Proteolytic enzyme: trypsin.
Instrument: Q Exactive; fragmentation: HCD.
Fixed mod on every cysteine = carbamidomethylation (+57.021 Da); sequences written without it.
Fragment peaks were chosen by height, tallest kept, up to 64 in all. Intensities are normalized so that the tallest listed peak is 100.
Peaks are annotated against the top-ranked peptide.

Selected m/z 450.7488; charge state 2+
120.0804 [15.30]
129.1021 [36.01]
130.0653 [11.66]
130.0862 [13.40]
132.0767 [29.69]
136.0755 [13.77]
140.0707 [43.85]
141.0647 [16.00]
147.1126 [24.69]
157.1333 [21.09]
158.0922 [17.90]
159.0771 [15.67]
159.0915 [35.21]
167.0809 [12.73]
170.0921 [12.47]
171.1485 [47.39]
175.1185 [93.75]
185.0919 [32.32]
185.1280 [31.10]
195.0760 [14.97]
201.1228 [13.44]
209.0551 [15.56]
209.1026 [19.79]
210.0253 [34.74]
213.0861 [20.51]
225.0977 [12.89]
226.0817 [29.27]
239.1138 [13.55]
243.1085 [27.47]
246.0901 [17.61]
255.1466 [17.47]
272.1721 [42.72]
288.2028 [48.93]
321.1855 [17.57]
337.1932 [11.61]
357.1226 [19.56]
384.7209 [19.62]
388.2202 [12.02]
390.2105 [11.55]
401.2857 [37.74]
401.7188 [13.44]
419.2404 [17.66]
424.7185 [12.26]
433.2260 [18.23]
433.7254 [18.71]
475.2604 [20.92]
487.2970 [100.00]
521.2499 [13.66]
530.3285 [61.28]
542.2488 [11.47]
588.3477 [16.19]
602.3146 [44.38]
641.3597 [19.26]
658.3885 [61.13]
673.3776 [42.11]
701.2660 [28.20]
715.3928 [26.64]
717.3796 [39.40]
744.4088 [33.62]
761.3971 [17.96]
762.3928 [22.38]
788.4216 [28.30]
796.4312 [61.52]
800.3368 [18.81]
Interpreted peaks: 175.1185 (y1+); 288.2028 (y2+); 401.2857 (y3+); 530.3285 (y4+); 658.3885 (y5+); 243.1085 (b2+); 158.0922 (y1-NH3+); 641.3597 (y5-NH3+); 321.1855 (y5-NH3++); 384.7209 (y6-H2O++); 225.0977 (b2-H2O+); 226.0817 (b2-NH3+)
Candidate peptides: {"NQQELLR": "98%"}
Mods: none | Share of listed intensity explained: 26% | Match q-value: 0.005 | Neutral mass: 899.483 Da